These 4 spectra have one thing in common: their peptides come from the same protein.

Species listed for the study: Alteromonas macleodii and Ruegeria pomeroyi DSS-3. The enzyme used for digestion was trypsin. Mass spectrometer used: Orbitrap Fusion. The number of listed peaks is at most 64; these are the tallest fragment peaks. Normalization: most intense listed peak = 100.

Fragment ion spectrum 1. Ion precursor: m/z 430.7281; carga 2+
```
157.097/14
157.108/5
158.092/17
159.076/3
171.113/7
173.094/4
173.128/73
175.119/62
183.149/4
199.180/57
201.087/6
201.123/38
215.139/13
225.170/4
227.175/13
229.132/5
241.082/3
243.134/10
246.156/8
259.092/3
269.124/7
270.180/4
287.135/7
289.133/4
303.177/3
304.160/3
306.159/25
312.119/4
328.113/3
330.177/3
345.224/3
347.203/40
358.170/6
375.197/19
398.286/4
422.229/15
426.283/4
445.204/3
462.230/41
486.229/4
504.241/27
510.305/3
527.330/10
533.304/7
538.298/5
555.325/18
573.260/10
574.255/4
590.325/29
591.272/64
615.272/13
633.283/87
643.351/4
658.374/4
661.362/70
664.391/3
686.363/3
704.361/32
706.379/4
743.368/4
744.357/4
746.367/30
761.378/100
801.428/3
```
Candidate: VGLEDTAR
Est. probability: 0.99
Annotation:
  761.38 y7
  591.27 y5
  175.12 y1
  462.23 y4
  347.20 y3
  704.36 y6
  158.09 y1-17
  157.10 b2
  573.26 y5-18
  246.16 y2
  287.14 y5-18^2
  229.13 y2-17
  157.11 y1-18
  744.36 y7-17
  743.37 y7-18
  270.18 b3
  445.20 y4-17
  330.18 y3-17

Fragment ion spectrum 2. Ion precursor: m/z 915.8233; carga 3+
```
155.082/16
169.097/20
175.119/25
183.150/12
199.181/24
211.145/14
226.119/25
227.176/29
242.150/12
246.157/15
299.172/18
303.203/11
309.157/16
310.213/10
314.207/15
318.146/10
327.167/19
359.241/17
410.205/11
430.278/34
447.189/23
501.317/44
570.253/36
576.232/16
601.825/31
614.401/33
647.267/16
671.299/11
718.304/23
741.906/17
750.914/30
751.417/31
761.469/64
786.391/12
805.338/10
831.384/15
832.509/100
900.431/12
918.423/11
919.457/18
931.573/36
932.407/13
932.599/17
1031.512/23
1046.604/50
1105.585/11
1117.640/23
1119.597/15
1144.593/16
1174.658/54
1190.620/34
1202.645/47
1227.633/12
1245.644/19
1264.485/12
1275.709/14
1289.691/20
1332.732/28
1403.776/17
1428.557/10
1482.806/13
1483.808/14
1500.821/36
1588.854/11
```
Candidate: LLSPGYEEAALTPAGTGADVAFLAALAR
Est. probability: 0.99
Annotation:
  832.51 y8
  761.47 y7
  1174.66 y12
  1046.60 y10
  501.32 y5
  931.57 y9
  1500.82 y16
  430.28 y4
  614.40 y6
  751.42 y16^2+i
  750.91 y16^2
  227.18 b2
  1332.73 y14
  175.12 y1
  226.12 internal-PAG
  199.18 a2
  447.19 internal-PGYE
  1117.64 y11
  1031.51 b10
  169.10 internal-PA
  327.17 internal-TPAG
  1245.64 b12
  1403.78 y15
  741.91 y16-18^2
  359.24 y3
  576.23 internal-PGYEE
  647.27 internal-PGYEEA
  155.08 internal-PG
  1144.59 b11
  314.21 b3
  246.16 y2
  1483.81 y16-17
  1275.71 y13
  1482.81 y16-18
  1227.63 b12-18
  318.15 internal-PGY

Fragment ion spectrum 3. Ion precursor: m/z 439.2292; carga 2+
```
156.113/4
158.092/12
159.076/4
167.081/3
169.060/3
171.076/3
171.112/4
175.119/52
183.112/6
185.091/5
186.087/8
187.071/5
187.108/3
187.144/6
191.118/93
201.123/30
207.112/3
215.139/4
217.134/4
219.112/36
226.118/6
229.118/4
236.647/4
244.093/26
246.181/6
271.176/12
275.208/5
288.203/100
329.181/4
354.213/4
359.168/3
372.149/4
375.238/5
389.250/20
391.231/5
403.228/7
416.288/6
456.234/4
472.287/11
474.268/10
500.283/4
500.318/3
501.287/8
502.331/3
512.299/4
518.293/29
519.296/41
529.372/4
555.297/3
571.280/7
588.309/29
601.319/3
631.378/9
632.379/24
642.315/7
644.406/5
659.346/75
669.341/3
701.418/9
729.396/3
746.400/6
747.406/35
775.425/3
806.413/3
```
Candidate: AFANADLR
Est. probability: 0.99
Annotation:
  288.20 y2
  191.12 a2
  659.35 y6
  175.12 y1
  219.11 b2
  201.12 internal-DL-28
  588.31 y5
  271.18 y2-17
  158.09 y1-17
  474.27 y4
  186.09 internal-AN
  642.32 y6-17
  403.23 y3
  571.28 y5-17
  187.07 internal-AD
  229.12 internal-DL
  159.08 internal-AD-28
  372.15 internal-ANAD
  806.41 y7
Probably co-isolated: GADIETLR (2+), giving b3 244.09, y3 389.25, y4 518.29, y5 631.38, y6 746.40

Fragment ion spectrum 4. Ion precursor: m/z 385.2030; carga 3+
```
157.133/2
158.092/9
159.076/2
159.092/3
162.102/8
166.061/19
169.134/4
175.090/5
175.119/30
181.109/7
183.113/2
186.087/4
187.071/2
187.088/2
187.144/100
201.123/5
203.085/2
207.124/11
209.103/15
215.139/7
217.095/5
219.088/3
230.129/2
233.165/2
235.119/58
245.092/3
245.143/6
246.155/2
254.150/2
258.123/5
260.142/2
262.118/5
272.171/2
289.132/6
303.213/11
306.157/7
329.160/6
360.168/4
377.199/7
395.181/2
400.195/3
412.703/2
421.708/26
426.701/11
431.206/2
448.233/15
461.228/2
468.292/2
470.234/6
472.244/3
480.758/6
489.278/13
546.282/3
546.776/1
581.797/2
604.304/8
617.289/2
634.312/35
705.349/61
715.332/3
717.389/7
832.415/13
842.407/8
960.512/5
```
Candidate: TLPHAWAAMR
Est. probability: 0.99
Annotation:
  187.14 a2
  705.35 y6
  235.12 internal-PH
  634.31 y5
  175.12 y1
  421.71 y7^2
  448.23 y4
  209.10 internal-HA
  207.12 internal-PH-28
  158.09 y1-17
  842.41 y7
  306.16 y2
  215.14 b2
  377.20 y3
  181.11 internal-HA-28
  329.16 internal-AWA
  470.23 y8^2
  289.13 y2-17
  258.12 internal-AW
  175.09 internal-AM-28
  360.17 y3-17
  159.09 immonium W
  400.20 internal-AWAA
  431.21 y4-17
  230.13 internal-AW-28
  203.09 internal-AM
  395.18 internal-HAW
  617.29 y5-17
Probably co-isolated: IFNAMKDLDGEKR (4+), giving y2 303.21, y4 489.28, y5 604.30, y6 717.39, y7 832.42, y8 960.51

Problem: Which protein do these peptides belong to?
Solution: Antifreeze glycopeptide polyprotein (SPO1633, Q5LSY1, Ruegeria pomeroyi).

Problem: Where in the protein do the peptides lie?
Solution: AFANADLR (266-273), TLPHAWAAMR (339-348), LLSPGYEEAALTPAGTGADVAFLAALAR (381-408), VGLEDTAR (479-486).

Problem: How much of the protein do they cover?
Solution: The coverage comes to 54 of 498 residues, or 11%.